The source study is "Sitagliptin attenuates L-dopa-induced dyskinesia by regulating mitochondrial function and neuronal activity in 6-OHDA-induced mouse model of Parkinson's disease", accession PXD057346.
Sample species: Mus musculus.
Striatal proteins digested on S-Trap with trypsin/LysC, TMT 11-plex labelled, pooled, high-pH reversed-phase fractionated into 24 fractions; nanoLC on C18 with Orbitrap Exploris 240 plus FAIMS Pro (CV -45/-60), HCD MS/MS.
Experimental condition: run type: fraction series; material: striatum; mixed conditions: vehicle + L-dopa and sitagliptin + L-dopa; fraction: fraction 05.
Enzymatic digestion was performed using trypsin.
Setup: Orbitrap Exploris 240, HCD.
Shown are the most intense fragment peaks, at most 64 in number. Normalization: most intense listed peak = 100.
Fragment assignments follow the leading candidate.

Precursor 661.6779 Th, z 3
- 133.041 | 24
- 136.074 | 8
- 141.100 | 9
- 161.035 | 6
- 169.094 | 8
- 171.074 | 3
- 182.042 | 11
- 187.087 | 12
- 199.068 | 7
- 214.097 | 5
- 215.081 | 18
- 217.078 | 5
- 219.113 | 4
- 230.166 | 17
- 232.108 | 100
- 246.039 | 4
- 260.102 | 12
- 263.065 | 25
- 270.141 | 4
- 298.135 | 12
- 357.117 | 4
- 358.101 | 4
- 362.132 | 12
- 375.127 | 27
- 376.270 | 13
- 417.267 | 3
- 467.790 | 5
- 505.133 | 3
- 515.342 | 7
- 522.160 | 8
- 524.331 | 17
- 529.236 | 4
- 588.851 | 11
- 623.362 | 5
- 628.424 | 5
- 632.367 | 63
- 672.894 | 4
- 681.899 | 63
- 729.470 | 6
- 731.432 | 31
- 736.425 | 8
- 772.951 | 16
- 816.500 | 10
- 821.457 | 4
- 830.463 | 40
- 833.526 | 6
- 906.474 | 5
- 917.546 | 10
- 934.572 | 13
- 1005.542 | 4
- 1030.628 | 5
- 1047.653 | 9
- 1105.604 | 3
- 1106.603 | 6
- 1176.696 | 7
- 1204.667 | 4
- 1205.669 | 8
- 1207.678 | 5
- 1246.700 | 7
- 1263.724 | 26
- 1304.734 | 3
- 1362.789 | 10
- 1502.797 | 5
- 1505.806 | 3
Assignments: 376.270 -> y1 +K[TMT6plex], 833.526 -> y5, 417.267 -> y5(2+), 934.572 -> y6 +T, 467.790 -> y6(2+), 1047.653 -> y7 +L, 524.331 -> y7(2+), 1176.696 -> y8 +E, 588.851 -> y8(2+), 1263.724 -> y9 +S, 632.367 -> y9(2+), 1362.789 -> y10 +V, 681.899 -> y10(2+), 731.432 -> y11(2+) +V, 260.102 -> b2 +C[Carbamidomethyl]V, 375.127 -> b3 +D, 522.160 -> b4 +M[Oxidation], 515.342 -> y2-17, 628.424 -> y3-17, 729.470 -> y4-17, 816.500 -> y5-17, 917.546 -> y6-17, 1030.628 -> y7-17, 1246.700 -> y9-17, 623.362 -> y9-18(2+), 672.894 -> y10-18(2+), 357.117 -> b3-18, 133.041 -> a1, 232.108 -> a2, 199.068 -> int(SE-18), 217.078 -> int(SE), 263.065 -> int(DM[Oxidation]), 362.132 -> int(VDM[Oxidation]), 230.166 -> cleaved tag
Rank 1: C[Carbamidomethyl]VDM[Oxidation]VVSELTSTIRK[TMT6plex] (0.99)
Mods: carbamidomethylation on C1, oxidation on M4 and a TMT 6/10/11-plex tag on K15
Monoisotopic mass: 1982.0379 Da
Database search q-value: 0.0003
Source protein: Isoform 3 of Dynamin-1 (Dnm1, P39053-3)
Protein positions: 427-441
Taxon: Mus musculus